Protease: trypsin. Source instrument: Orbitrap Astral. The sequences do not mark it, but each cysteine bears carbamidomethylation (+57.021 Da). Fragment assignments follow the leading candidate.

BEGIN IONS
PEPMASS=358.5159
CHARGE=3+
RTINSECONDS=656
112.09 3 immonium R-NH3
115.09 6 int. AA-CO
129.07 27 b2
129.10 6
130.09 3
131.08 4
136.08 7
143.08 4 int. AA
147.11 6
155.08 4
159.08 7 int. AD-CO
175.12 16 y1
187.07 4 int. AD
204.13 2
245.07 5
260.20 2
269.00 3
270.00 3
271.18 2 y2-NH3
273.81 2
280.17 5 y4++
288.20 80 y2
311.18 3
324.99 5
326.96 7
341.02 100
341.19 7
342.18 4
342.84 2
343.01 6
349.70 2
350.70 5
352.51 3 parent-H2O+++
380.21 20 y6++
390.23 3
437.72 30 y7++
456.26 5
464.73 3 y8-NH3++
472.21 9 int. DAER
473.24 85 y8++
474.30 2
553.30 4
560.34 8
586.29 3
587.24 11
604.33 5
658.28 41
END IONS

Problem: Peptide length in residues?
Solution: Length: 10 residues.

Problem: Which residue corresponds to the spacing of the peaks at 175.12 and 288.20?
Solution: A gap of 113.08 fits leucine or isoleucine (L/I), residue mass 113.08.

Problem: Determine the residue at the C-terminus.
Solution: Arginine [R].

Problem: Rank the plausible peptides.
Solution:
1. GAADAERDIR (99%)

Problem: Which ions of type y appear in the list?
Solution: y1, y2, y4, y6, y7 and y8.

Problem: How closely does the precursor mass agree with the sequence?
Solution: -0.2 ppm, based on a calculated m/z of 358.5160.